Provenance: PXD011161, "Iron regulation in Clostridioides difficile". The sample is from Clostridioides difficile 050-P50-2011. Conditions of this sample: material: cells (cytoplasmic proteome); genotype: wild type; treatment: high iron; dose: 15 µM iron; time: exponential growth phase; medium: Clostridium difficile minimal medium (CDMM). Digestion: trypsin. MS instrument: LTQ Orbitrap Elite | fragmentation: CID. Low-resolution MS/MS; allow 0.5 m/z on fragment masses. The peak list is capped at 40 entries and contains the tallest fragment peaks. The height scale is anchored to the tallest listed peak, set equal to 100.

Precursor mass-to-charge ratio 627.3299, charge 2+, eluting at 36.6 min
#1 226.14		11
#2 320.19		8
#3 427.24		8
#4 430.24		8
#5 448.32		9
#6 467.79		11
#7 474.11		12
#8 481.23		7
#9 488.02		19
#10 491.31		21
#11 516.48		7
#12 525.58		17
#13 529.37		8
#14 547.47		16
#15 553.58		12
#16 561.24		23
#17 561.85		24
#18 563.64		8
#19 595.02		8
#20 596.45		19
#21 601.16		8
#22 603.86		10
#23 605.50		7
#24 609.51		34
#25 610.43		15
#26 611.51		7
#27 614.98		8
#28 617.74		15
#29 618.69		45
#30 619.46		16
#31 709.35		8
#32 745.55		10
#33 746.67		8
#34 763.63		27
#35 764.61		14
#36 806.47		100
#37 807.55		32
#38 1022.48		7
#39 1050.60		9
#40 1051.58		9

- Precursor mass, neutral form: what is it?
  1252.645 Da, the result of (m/z minus 1.00728) times 2.

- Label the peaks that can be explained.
  - y6, 596.45
- y7 +I, 709.35
- y8 +P, 806.47
- y9²⁺ +K, 467.79
- y10²⁺ +D, 525.58
- b3 +FGD, 320.19
- b4 +K, 448.32
- b7 +PIS, 745.55
- b10 +AYA, 1050.60
- y5-H2O, 491.31
- y10-H2O²⁺, 516.48
- b4-H2O, 430.24
- a10, 1022.48
- p-H2O²⁺, 618.69
- y8 M+1, 807.55

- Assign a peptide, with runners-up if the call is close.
  FGDKPISAYAGK, 0.99

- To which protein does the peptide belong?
  Peptidoglycan synthase FtsI (ftsI, A0A9X8RFE5), residues 412 to 423 (shared; other genes: 5).

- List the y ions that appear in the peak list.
  y6, y7, y8, y9 and y10.

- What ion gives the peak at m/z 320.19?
  What appears at m/z 320.19 is b3, namely the first 3 residues (FGD), charge 1+.

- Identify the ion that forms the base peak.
  m/z 806.47 is due to y8, that is, the last 8 residues (PISAYAGK), charge 1+.